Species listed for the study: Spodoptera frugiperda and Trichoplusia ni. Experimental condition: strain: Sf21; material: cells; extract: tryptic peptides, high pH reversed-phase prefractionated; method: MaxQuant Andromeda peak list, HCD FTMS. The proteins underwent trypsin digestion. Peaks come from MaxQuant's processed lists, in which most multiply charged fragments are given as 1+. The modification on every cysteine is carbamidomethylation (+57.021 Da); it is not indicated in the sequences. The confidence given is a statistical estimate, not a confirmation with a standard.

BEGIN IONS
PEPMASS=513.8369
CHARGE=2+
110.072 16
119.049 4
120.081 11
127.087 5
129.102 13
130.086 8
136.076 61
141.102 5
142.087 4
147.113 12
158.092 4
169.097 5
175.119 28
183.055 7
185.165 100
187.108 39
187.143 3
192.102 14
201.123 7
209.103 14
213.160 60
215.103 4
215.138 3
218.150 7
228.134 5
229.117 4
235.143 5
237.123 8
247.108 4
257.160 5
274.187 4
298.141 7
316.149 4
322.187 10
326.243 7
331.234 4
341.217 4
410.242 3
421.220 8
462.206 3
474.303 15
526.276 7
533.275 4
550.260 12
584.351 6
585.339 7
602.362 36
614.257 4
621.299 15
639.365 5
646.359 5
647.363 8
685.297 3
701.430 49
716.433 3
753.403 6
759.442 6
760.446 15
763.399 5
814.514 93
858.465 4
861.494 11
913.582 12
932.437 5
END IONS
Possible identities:
- IVIVQSLVR 0.50
- IVLVQSLVR 0.50
I/L variants: identical fragment masses.
Matched peaks under the best match: 158.092 is y1-NH3 | 175.119 is y1 | 185.165 is a2 | 201.123 is SL internal | 213.160 is b2 | 228.134 is VQ internal | 257.160 is y2-NH3 | 274.187 is y2 | 326.243 is b3 | 341.217 is IVQ internal | 474.303 is y4 | 584.351 is y5-H2O | 585.339 is y5-NH3 | 602.362 is y5 | 701.430 is y6 | 814.514 is y7 | 913.582 is y8